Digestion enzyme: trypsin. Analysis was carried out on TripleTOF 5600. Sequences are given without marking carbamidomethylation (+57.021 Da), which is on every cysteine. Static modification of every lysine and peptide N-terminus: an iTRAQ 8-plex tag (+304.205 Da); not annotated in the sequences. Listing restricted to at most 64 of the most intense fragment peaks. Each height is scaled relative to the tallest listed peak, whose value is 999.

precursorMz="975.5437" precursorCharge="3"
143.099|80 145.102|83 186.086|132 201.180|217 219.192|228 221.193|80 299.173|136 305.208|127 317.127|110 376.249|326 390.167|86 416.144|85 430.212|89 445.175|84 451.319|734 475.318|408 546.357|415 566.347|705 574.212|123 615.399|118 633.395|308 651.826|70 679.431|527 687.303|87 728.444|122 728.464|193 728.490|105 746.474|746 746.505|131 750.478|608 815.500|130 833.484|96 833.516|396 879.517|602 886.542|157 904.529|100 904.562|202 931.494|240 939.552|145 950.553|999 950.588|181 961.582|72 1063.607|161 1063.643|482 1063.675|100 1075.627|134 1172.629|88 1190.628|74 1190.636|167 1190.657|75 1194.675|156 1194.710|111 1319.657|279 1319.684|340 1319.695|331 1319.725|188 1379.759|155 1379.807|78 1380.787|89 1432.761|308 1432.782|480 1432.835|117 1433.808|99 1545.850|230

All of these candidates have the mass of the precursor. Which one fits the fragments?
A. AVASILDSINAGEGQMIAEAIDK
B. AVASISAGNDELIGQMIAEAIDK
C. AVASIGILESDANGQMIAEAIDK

Answer: B
Per candidate, the matched b and y ions number 15 for A, 20 for B and 15 for C.

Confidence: very strong, 99%
Explained peaks:
ion	m/z
int(GQ)	186.086
int(IGQ)	299.173
int(GQM)	317.127
b1+	376.249
int(GNDE)	416.144
int(IGQM)	430.212
y1+	451.319
b2+	475.318
b3+	546.357
y2+	566.347
b4+	633.395
y3+	679.431
b5-H2O+	728.464
b5+	746.474
y4+	750.478
b6-H2O+	815.500
b6+	833.516
y5+	879.517
b7-H2O+	886.542
b7+	904.529
y6+	950.553
y7+	1063.643
b10-H2O+	1172.629
b10+	1190.636
y8+	1194.675
b11+	1319.684
y10+	1379.759
b12+	1432.761
b13+	1545.850